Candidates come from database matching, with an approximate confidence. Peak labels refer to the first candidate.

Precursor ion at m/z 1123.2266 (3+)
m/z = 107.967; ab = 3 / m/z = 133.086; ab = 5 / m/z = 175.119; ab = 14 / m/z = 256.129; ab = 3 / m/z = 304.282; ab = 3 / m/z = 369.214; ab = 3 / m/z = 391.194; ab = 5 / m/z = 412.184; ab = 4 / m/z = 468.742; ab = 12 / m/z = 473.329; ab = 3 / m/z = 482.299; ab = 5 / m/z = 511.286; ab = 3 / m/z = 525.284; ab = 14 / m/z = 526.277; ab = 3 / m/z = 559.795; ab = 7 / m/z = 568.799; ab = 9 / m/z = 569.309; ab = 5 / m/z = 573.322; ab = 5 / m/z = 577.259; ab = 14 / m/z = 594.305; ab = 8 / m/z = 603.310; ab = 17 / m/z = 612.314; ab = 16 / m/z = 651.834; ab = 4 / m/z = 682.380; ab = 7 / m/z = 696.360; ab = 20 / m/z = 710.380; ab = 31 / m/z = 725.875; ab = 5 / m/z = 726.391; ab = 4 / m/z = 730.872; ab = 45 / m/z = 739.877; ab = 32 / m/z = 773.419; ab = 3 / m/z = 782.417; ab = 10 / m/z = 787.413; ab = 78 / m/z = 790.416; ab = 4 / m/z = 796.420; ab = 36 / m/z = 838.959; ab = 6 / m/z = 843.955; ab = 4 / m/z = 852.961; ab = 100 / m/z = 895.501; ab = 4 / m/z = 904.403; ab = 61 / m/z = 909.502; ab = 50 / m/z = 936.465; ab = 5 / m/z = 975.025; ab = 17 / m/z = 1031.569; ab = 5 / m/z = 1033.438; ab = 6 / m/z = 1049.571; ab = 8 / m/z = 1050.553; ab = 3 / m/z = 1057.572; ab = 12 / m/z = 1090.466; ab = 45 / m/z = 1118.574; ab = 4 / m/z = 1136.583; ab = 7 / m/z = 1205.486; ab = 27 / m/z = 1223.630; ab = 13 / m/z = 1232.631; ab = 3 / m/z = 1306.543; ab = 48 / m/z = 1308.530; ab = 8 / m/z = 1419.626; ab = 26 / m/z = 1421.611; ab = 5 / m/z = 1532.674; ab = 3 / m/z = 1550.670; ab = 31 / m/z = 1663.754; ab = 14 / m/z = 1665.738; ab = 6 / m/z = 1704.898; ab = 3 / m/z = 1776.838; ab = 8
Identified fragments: y1 175.12; SPA internal 256.13; PASI internal 369.21; y3 391.19; b7^2 468.74; PASIL internal 482.30; b8^2 525.28; b9-18^2 559.80; b9^2 568.80; b4 573.32; y5 577.26; b10-18^2 603.31; b10^2 612.31; b11-18^2 651.83; b12^2 696.36; b5 710.38; b13-18^2 730.87; b13^2 739.88; b14-18^2 787.41; b14^2 796.42; b15-18^2 843.96; b15^2 852.96; y8 904.40; b16^2 909.50; b17^2 975.03; b18^2 1031.57; y9 1033.44; y10 1090.47; b9-18 1118.57; b9 1136.58; y11 1205.49; b10 1223.63; b22^2 1232.63; y12 1306.54; y13 1419.63; y14 1550.67; y15 1663.75; y16 1776.84
Proposed peptides:
1) [TMT6plex]-AQGSHPELSSPASILIMLTDGEPTEGETDR - 0.99
Molecular formula: C139[13C]4H232N37[15N]O53S; Mass error: +3.8 ppm; Bonds covered: 20 of 29; Residues whose order the peaks leave open: A1-S4, P6-E7, P11-A12, P23-E25, G26-E27, T28-D29

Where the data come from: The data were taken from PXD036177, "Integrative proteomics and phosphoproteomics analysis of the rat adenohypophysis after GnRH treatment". The analysed material came from Rattus norvegicus. Sample conditions: material: adenohypophysis; multiplexed conditions: negative control and GnRH (gonadorelin) treated. Digestion protease: trypsin. Note that the data were acquired on Q Exactive HF with HCD fragmentation.